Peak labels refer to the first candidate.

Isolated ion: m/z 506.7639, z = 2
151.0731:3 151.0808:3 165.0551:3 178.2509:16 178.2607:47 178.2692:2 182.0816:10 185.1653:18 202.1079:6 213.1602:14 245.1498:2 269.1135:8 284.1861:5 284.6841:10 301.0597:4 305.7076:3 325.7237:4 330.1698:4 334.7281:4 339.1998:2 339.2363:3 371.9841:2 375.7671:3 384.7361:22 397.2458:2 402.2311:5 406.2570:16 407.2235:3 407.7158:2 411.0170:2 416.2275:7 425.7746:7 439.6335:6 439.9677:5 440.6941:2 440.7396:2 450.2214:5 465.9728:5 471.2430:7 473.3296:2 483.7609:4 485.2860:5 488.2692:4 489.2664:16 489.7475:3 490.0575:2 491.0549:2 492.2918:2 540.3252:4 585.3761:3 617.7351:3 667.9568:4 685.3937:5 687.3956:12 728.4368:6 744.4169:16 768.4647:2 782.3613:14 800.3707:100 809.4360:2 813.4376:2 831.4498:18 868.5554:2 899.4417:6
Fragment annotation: y(7) (800.3707) | b(8) (831.4498) | a(2) (185.1653) | b(7) (744.4169) | b(2) (213.1602) | y(7)-H2O (782.3613) | b(6) (687.3956) | y(1) (182.0816) | y(2) (269.1135) | b(8)(2+) (416.2275) | y(8) (899.4417) | y(8)(2+) (450.2214) | b(5) (540.3252) | b(8)-H2O(2+) (407.2235) | b(8)-NH3(2+) (407.7158) | b(8)-H2O (813.4376)
Leading candidate: IVGRNFGSY (99%)
Formula: C46H69N13O13
Monoisotopic mass: 1011.5138 Da
Precursor mass error: -0.5 ppm
Matched intensity: 46%
Bonds covered: 6 of 8

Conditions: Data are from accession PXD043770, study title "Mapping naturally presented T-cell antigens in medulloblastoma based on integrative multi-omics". Species of origin: Homo sapiens. A protease was not used on the sample before the peptides were measured. Peptides were fragmented with CID and the spectra were recorded on Orbitrap Fusion Lumos.